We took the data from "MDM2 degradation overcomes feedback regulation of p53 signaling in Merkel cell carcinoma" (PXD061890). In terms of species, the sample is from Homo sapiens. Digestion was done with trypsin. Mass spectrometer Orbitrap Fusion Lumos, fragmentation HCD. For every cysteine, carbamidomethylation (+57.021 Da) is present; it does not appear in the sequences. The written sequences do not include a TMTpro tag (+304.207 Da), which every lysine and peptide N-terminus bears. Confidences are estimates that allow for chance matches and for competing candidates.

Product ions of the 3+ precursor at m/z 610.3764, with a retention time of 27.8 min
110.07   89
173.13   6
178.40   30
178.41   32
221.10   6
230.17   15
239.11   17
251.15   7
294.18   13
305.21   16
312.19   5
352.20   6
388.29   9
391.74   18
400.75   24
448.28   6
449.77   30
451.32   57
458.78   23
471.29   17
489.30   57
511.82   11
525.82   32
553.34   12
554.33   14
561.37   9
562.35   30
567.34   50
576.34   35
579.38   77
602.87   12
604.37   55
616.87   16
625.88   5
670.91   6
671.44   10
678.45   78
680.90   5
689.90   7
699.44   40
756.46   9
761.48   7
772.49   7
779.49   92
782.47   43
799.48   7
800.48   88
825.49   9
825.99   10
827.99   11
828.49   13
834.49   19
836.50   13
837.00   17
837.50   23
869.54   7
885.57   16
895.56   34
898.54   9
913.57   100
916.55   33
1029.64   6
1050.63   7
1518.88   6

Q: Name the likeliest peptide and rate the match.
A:
1) PSPLTLHTVQK [99%]

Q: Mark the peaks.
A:
110.07: imm H
221.10: int HT-H2O
239.11: int HT
251.15: int LH
294.18: int PLT-H2O
305.21: cleaved tag
312.19: int PLT
352.20: int TLH
449.77: y5-H2O²⁺
451.32: y1
458.78: y5²⁺
471.29: b2-H2O
489.30: b2
525.82: b7²⁺
561.37: y2-H2O
562.35: y2-NH3
567.34: b8-H2O²⁺
576.34: b8²⁺
579.38: y2
604.37: precursor-H2O³⁺
616.87: b9-H2O²⁺
625.88: b9²⁺
670.91: y9²⁺
671.44: a4
678.45: y3
680.90: b10-H2O²⁺
689.90: b10²⁺
699.44: b4
761.48: y4-H2O
772.49: a5
779.49: y4
782.47: b5-H2O
800.48: b5
885.57: a6
895.56: b6-H2O
898.54: y5-H2O
913.57: b6
916.55: y5
1029.64: y6
1050.63: b7

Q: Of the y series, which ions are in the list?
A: y1, y2, y3, y4, y5, y6 and y9.